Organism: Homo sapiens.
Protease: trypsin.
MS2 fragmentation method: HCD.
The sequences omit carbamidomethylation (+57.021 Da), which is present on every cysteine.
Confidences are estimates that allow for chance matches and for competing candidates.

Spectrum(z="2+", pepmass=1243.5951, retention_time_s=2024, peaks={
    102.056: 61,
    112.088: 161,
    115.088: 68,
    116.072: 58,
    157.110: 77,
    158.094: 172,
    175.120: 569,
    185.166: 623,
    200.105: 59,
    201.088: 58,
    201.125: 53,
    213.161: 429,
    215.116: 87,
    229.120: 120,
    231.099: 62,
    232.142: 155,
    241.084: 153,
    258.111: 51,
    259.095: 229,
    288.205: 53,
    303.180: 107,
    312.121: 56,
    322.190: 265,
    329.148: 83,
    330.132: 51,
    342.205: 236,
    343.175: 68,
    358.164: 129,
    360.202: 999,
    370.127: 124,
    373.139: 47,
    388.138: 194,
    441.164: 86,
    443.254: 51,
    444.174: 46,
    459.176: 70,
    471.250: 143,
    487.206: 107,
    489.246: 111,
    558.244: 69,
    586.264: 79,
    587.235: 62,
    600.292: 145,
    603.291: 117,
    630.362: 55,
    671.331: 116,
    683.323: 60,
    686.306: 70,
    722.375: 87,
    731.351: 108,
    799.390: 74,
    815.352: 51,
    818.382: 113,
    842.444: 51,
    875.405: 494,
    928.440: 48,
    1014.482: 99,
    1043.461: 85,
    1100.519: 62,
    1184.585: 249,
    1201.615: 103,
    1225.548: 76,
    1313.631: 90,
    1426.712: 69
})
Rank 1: IVEEEAQEDLEGLRGSQNEGAGR
Certainty: almost certain
Runners-up: n/a
Modified residues: none | Calculated mass: 2485.1681 Da | From protein: Apolipoprotein B receptor (APOBR, Q0VD83) | Species: Homo sapiens | Stretches of unproven order: I1-V2, L10-E11, G12-R14
Fragment assignments:
  102.056 Imm-E
  112.088 Imm-R-NH3
  157.110 y_1-H2O
  158.094 y_1-NH3
  175.120 y_1
  185.166 a_2
  200.105 internal AQ
  201.088 internal EA
  201.125 internal VE-CO
  213.161 b_2
  215.116 y_2-NH3
  229.120 internal VE
  231.099 internal EE-CO
  232.142 y_2
  241.084 internal EE-H2O
  258.111 internal QE
  259.095 internal EE
  303.180 y_3
  312.121 internal EEA-H2O
  329.148 internal EAQ
  330.132 internal EEA
  342.205 b_3
  343.175 y_4-NH3
  358.164 internal VEE
  360.202 y_4
  370.127 internal EEE-H2O
  373.139 internal QED
  388.138 internal EEE
  443.254 a_4
  444.174 internal AQED
  459.176 internal EEEA
  471.250 b_4
  487.206 internal VEEE
  489.246 y_5
  586.264 y_6-NH3
  600.292 b_5
  603.291 y_6
  671.331 b_6
  722.375 y_14^2
  731.351 y_7
  799.390 b_7
  818.382 y_8
  875.405 y_9
  928.440 b_8
  1014.482 y_10-NH3
  1043.461 b_9
  1184.585 y_12-NH3
  1201.615 y_12
  1313.631 y_13-NH3
  1426.712 y_14-NH3